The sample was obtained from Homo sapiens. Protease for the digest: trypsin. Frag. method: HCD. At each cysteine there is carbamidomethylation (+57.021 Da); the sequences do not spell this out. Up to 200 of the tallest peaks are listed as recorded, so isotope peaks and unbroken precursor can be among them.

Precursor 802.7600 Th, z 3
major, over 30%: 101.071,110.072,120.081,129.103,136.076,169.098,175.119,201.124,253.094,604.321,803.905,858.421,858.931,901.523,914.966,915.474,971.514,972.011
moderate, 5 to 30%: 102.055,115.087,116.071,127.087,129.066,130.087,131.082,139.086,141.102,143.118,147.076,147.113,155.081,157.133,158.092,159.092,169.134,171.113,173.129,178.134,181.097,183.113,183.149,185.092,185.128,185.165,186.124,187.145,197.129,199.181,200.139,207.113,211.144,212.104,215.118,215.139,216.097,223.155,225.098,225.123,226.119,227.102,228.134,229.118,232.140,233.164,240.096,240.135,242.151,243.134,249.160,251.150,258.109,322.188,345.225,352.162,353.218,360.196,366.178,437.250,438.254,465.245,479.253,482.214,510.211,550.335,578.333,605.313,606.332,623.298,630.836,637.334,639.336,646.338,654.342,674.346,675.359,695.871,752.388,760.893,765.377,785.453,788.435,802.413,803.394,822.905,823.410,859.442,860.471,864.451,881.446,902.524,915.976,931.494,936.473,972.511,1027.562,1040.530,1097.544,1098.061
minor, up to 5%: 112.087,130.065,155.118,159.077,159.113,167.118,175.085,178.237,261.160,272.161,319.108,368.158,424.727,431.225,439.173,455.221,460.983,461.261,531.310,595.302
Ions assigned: 175.119: y1 | 232.140: y2 | 345.225: y3 | 674.346: y6 | 822.905: y14²⁺ | 858.421: y15²⁺ | 914.966: y16²⁺ | 971.514: y17²⁺ | 1097.544: y19²⁺ | 465.245: b4 | 578.333: b5 | 158.092: y1-NH3 | 215.118: y2-NH3 | 185.165: a2 | 437.250: a4 | 550.335: a5 | 272.161: int(LAS) | 352.162: int(VDH) | 366.178: int(DHL) | 101.071: immonium Q | 102.055: immonium E | 110.072: immonium H | 112.087: immonium R-NH3 | 159.092: immonium W | 438.254: a4 isotope | 823.410: y14²⁺ isotope | 915.474: y16²⁺ isotope | 915.976: y16²⁺ 2nd isotope | 972.011: y17²⁺ isotope | 972.511: y17²⁺ 2nd isotope
Candidate peptides: {"IVDHLLASLQQGRWDAEELGR": "90%"}
Modifications: none
Calculated monoisotopic mass: 2405.2452 Da
Share of listed intensity explained: 34%
Backbone bonds with an ion: 9 of 20
Species: Homo sapiens
Measured neutral mass: 2405.258 Da